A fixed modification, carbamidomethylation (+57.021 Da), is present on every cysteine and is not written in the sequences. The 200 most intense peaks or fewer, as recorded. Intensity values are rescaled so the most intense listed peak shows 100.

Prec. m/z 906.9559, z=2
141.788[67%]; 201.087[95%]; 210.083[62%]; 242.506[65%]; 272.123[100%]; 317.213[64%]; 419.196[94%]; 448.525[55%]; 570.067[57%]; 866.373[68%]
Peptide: AEAFFPNM(ox)VNM(ox)LVLGK - 0.90
Modifications: oxidation on M8 and oxidation on M11
Formula: C82H129N19O23S2
Theoretical neutral mass: 1811.8950 Da
Error: +1.2 ppm
Matched intensity: 49%
Backbone bonds with an ion: 4 of 15
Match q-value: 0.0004
Protein match: Protein-arginine deiminase type-4 (PADI4, Q9UM07)
Measured neutral mass: 1811.897 Da
Residues whose order the peaks leave open: A1-E2, F5-V13, L14-K16
Peak identities:
| m/z | ion |
|---|---|
| 272.123 | b3 |
| 201.087 | b2 |
| 419.196 | b4 |
| 317.213 | y3 |

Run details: The specimen is from Homo sapiens. Sample conditions: material: wound fluid; clinical group: fingertip amputation wound; treatment: silicone finger cap. For digestion, trypsin was used. The mass spectrometer was Q Exactive HF.